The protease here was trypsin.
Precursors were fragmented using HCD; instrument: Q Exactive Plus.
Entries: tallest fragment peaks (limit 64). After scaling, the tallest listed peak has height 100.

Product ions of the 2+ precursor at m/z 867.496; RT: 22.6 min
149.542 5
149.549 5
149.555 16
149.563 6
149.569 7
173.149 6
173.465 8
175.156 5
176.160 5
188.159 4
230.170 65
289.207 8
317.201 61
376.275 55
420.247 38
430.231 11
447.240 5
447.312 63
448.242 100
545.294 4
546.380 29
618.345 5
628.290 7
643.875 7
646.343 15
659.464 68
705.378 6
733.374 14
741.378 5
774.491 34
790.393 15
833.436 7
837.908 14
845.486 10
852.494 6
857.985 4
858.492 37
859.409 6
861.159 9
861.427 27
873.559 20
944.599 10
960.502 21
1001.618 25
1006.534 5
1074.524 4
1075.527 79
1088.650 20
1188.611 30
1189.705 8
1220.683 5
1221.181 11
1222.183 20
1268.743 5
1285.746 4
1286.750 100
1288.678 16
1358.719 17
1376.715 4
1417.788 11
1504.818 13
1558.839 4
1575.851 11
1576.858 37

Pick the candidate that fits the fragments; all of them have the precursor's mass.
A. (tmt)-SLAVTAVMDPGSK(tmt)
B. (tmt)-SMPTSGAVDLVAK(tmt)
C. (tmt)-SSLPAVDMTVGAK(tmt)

The answer is B. Matched b and y ions by option: 4 for A, 24 for B and 5 for C.

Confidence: confident, 99%
Peak labels:
230.17: whole tag
289.21: a1
317.20: b1
376.28: y1
420.25: a2
430.23: b2-H2O
447.31: y2
448.24: b2
545.29: b3
546.38: y3
618.35: a4
643.88: y11++
646.34: b4
659.46: y4
705.38: a5
733.37: b5
774.49: y5
790.39: b6
833.44: a7
858.49: prec-H2O++
861.43: b7
873.56: y6
944.60: y7
960.50: b8
1001.62: y8
1075.53: b9
1088.65: y9
1188.61: b10
1189.71: y10
1268.74: y11-H2O
1286.75: y11
1358.72: b12
1417.79: y12